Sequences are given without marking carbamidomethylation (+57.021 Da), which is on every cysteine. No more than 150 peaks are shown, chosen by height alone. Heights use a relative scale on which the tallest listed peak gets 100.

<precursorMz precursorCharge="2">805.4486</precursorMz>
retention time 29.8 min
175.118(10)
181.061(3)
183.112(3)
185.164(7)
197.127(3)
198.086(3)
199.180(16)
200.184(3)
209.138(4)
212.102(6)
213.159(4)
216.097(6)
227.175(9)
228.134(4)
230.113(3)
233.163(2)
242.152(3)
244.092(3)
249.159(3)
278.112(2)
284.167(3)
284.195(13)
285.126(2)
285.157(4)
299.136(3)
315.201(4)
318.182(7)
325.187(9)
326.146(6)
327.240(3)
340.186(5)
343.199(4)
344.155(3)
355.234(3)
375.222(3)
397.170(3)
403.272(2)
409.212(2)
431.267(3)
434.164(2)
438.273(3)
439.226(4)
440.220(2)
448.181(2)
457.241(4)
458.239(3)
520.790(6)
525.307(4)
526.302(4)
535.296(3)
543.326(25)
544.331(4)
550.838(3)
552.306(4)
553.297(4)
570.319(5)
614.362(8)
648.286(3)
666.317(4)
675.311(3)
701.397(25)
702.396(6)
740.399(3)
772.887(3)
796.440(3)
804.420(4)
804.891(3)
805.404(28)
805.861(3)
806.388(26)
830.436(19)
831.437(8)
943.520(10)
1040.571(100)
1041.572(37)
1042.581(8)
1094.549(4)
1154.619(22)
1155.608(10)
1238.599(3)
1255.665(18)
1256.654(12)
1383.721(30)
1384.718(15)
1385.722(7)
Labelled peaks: 175.118 (y1 +R); 543.326 (y5); 614.362 (y6 +A); 701.397 (y7 +S); 830.436 (y8 +E); 943.520 (y9 +L); 1040.571 (y10 +P); 520.790 (y10(2+)); 1154.619 (y11 +N); 1255.665 (y12 +T); 1383.721 (y14 +GA); 227.175 (b2 +II); 284.195 (b3 +G); 355.234 (b4 +A); 570.319 (b6 +TN); 526.302 (y5-NH3); 740.399 (y15-NH3(2+)); 438.273 (b5-H2O); 553.297 (b6-NH3); 199.180 (a2); 327.240 (a4); 796.440 (prec-H2O(2+)); 198.086 (int TN-H2O); 212.102 (int NP); 216.097 (int TN); 230.113 (int GAT); 242.152 (int IGA); 325.187 (int NPL); 340.186 (int PLE); 343.199 (int IGAT); 344.155 (int GATN); 200.184 (a2+i); 544.331 (y5+i); 702.396 (y7+i); 831.437 (y8+i); 1041.572 (y10+i); 1042.581 (y10+2i); 1384.718 (y14+i); 1385.722 (y14+2i)
Candidate: IIGATNPLESAPGTIR
Confidence: more likely than not, 70%
Runners-up: LIGATNPLESAPGTIR (less likely, 30%)
The sequence fits with Ile and with Leu.

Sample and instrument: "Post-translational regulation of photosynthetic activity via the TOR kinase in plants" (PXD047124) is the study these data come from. Taxonomy: Nicotiana benthamiana. Sample conditions: material: leaf; treatment: biotin labelling; time: 30 min; extract: streptavidin enrichment of biotinylated proteins. Enzymatic digestion was performed using trypsin. Run on Q Exactive, fragmented with HCD.